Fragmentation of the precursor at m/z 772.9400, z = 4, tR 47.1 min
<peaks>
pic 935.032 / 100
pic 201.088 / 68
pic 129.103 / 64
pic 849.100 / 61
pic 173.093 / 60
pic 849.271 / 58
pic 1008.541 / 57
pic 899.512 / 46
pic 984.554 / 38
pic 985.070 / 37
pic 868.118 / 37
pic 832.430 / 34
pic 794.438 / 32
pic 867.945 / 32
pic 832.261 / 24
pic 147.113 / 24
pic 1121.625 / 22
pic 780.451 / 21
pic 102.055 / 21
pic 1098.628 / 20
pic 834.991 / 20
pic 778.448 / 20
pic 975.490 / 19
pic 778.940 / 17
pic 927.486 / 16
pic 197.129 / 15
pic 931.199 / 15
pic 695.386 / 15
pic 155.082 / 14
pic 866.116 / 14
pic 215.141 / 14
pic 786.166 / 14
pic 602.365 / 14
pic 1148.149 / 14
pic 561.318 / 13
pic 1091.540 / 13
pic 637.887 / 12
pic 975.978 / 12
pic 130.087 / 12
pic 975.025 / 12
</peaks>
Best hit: VPTPNVSVVDLVAELARPTSKEEINAVLK, probable
Calculated mass: 3087.7180 Da
Share of listed intensity explained: 45%
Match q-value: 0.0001
Precursor neutral mass: 3087.731 Da
Order taken from the database: V1-P2, P4-V8, A16-L28
Annotated peaks:
- imm. E, 102.055
- y1-H2O+, 129.103
- y1-NH3+, 130.087
- y1+, 147.113
- b2+, 197.129
- y14++, 778.448
- b8+, 794.438
- y15++, 834.991
- y16++, 899.512
- y26+++, 931.199
- y17++, 935.032
- y18++, 984.554
- b10+, 1008.541
- y20++, 1098.628
- b11+, 1121.625
- y21++, 1148.149

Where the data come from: Source organism: Desulfofundulus sp. TPOSR. Sample conditions: strain: TPOSR (DSM 110707); genome: GCF_011393055.1; material: cells; treatment: lactate (20 mM) as electron donor; time: mid-exponential phase. Enzyme: trypsin. Recorded with HCD fragmentation (instrument: Orbitrap Exploris 480).